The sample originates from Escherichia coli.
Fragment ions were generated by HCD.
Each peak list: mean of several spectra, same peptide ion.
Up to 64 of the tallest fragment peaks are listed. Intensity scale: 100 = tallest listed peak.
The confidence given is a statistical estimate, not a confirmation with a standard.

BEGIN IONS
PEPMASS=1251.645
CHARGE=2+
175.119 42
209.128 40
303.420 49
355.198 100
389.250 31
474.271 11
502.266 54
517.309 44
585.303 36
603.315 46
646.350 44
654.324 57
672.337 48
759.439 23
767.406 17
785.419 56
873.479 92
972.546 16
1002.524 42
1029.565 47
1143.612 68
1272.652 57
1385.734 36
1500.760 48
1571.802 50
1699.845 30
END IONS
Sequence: [+42.0106]-LAQFTSLQADLENGVNLEQTIR (99%)
Modifications: acetylation on the N-terminus; Intensity explained: 90%; Bond coverage: 17 of 21; Protein: Formate acetyltransferase 1 (pflB, P09373); Location: 198-219; Organism: Escherichia coli
What each peak is: y1 175.119; y3 389.250; y4 517.309; y5 646.350; y6 759.439; y7 873.479; y8 972.546; y9 1029.565; y10 1143.612; y11 1272.652; y12 1385.734; y13 1500.760; y14 1571.802; y15 1699.845; b3 355.198; b4 502.266; b5 603.315; b9 1002.524; b2-H2O 209.128; b5-H2O 585.303; b6-H2O 672.337; b7-H2O 785.419; a4 474.271